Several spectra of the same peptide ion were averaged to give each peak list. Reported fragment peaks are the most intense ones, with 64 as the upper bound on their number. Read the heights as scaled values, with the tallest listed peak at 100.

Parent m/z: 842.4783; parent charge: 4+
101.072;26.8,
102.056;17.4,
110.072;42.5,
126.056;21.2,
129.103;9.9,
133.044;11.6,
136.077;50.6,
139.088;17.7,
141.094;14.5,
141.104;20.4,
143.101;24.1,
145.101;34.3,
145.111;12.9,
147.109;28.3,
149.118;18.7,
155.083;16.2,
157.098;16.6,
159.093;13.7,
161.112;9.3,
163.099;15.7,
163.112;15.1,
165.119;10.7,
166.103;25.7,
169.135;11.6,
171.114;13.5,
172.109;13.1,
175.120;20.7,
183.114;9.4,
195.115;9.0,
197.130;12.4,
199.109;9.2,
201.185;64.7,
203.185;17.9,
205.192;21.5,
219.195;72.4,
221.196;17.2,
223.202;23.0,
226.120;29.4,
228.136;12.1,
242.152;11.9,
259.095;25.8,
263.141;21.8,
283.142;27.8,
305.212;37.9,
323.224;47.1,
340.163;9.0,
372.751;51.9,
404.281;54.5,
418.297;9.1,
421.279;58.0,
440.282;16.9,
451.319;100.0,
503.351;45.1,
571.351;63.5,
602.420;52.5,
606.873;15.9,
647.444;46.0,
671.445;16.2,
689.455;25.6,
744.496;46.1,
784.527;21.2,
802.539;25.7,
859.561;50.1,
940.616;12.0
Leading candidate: [+304.2054]-VVVSLGPQGALGVDSENC[+57.0215]IQVVPPPVK[+304.2054]
ID confidence: strong
Close rivals: n/a
Modifications: an iTRAQ 8-plex tag on the N-terminus, carbamidomethylation on C18 and an iTRAQ 8-plex tag on K27
Formula: C136[13C]14H252N38[15N]2O44S
Monoisotopic mass: 3365.8842 Da
Share of listed intensity explained: 44%
Bond coverage: 11 of 26
Taxon: Escherichia coli
Peaks accounted for:
451.319  y1
421.279  y5++
404.281  b1
602.420  b3
372.751  y4++
859.561  b6
744.496  y4
647.444  y3
503.351  b2
305.212  intact tag
283.142  internal GPQ
101.072  imm(Q)
802.539  b5
689.455  b4
784.527  b5-H2O
102.056  imm(E)
440.282  internal IQVV
671.445  b4-H2O
940.616  y6
242.152  internal GAL
133.044  imm(C(cam))
340.163  internal GPQG

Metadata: organism=Escherichia coli. Spectra were acquired by HCD fragmentation.